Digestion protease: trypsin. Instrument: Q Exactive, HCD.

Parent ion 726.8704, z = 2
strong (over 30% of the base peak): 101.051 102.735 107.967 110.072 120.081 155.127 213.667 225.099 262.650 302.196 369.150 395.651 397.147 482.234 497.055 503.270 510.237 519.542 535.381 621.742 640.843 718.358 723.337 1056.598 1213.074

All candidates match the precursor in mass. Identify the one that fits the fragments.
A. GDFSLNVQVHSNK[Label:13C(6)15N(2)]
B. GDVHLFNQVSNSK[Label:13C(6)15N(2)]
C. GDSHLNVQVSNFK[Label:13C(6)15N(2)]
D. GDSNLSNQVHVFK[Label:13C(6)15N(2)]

C
Compare the matched b and y ions: 2 for A, 2 for B, 8 for C and 3 for D.

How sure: 0.99
Explained peaks:
  110.072 Imm-H
  120.081 Imm-F
  503.270 y4
  397.147 b4
  302.196 y2
  510.237 b5
  155.127 y1
  718.358 parent-NH3^2
  369.150 a4
  1056.598 y9
  723.337 b7
  640.843 y11^2
  482.234 a5
  225.099 int(SH)